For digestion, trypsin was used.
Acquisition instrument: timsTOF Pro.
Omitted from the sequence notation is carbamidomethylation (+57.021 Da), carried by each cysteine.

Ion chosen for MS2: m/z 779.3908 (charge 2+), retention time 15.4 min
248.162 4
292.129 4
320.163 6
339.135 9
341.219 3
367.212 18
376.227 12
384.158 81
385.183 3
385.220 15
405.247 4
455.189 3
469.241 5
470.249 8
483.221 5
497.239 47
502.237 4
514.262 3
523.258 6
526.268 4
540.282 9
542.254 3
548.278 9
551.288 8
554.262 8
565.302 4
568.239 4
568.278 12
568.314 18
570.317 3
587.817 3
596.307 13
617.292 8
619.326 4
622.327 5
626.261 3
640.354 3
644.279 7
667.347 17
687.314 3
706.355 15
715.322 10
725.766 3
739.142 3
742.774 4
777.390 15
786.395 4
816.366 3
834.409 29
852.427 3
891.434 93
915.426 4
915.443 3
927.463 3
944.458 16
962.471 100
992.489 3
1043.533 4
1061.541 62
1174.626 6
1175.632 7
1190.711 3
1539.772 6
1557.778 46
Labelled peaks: y2 at 248.162; y3 at 385.220; y4 at 548.278; y5 at 619.326; y6 at 706.355; y7 at 777.390; y8 at 834.409; y9 at 891.434; y10 at 962.471; y11 at 1061.541; y12 at 1174.626; y12^2+ at 587.817; b3 at 384.158; b4 at 497.239; b5 at 596.307; b6 at 667.347; b9 at 852.427; y3-H2O at 367.212; y10-H2O at 944.458; y11-H2O at 1043.533; b11-H2O at 992.489; a5 at 568.314; precursor at 1557.778; int. IVAG at 341.219; y12 13C at 1175.632
Sequences that fit:
1. GYYIVAGGASAYHTK (confidence 0.99)
PTMs: none
Molecular formula: C72H104N18O21
Calculated monoisotopic mass: 1556.7623 Da
Backbone bonds with an ion: 11 of 14